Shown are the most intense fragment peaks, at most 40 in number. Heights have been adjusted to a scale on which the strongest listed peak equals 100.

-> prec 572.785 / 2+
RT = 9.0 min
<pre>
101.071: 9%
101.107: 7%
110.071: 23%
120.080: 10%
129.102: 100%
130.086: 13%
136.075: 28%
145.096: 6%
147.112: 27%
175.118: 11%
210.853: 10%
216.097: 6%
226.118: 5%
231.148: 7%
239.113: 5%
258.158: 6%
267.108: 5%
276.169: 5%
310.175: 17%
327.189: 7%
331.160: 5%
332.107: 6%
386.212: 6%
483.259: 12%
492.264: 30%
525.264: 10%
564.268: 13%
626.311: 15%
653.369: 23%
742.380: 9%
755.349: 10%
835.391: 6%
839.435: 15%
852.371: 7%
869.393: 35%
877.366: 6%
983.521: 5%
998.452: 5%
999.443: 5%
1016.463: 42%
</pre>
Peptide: KFNETSQYK (0.99)
Elemental formula: C51H77N13O17; Matched intensity: 66%; Bond coverage: 7 of 8; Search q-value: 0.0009; Protein: Leucine zipper transcription factor-like protein 1 (LOC116298142, A0A6P8IBW7); Precursor neutral mass: 1143.555 Da; Residues whose order the peaks leave open: S6-Q7
Interpreted peaks:
<pre>
101.071: 9% imm. Q
101.107: 7% a1
110.071: 23% none
120.080: 10% imm. F
129.102: 100% y1-18
130.086: 13% y1-17
136.075: 28% imm. Y
145.096: 6% none
147.112: 27% y1
175.118: 11% none
210.853: 10% none
216.097: 6% internal SQ
226.118: 5% none
231.148: 7% none
239.113: 5% none
258.158: 6% b2-18
267.108: 5% none
276.169: 5% b2
310.175: 17% y2
327.189: 7% none
331.160: 5% none
332.107: 6% none
386.212: 6% none
483.259: 12% none
492.264: 30% none
525.264: 10% y4
564.268: 13% prec-17^2
626.311: 15% y5
653.369: 23% none
742.380: 9% none
755.349: 10% y6
835.391: 6% b7
839.435: 15% none
852.371: 7% y7-17
869.393: 35% y7
877.366: 6% none
983.521: 5% none
998.452: 5% b8
999.443: 5% y8-17
1016.463: 42% y8
</pre>

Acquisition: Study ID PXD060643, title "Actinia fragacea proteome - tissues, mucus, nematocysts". Sample origin: Actinia fragacea. The sample: extract: SDT buffer protein extract, trypsin digest. Protease used: trypsin. The measurements were made on Q Exactive HF.